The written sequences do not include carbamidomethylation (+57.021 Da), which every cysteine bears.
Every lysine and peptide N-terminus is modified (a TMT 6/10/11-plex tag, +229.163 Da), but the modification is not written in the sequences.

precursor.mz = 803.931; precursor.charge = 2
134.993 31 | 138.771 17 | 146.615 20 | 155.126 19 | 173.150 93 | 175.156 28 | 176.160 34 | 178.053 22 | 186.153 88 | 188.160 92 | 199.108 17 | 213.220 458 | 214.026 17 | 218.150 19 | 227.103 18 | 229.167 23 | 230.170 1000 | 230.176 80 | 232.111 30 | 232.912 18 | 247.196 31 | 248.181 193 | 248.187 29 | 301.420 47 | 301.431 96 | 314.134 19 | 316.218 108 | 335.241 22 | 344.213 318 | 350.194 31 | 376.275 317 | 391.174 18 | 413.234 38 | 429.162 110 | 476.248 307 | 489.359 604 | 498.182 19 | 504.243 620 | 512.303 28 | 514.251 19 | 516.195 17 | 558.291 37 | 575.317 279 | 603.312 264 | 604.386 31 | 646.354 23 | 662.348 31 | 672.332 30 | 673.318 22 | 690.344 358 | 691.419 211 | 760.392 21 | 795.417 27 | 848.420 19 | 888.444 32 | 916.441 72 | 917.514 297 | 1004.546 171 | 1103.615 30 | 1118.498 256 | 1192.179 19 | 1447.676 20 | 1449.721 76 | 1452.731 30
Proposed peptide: NCVSPESDIK
Confidence in the match: almost certain
Modifications: only the fixed ones
Monoisotopic mass: 1605.8438 Da
Explained intensity: 74%
Bond coverage: 8 of 9
Organism: Mus musculus
Residues the ladder does not order: P5-E6
Explained peaks: int. PE-CO at 199.108, int. PE at 227.103, whole tag at 230.170, int. SPE at 314.134, a1 at 316.218, b1 at 344.213, y1 at 376.275, int. PESD at 429.162, a2 at 476.248, y2 at 489.359, b2 at 504.243, a3 at 575.317, b3 at 603.312, y3 at 604.386, a4 at 662.348, b4-H2O at 672.332, b4-NH3 at 673.318, b4 at 690.344, y4 at 691.419, precursor-NH3 2+ at 795.417, a6 at 888.444, b6 at 916.441, y6 at 917.514, y7 at 1004.546, y8 at 1103.615, b8 at 1118.498

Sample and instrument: The sample originates from Mus musculus. Enzyme: trypsin. The mass spectrometer used was Q Exactive HF, with HCD as the fragmentation method.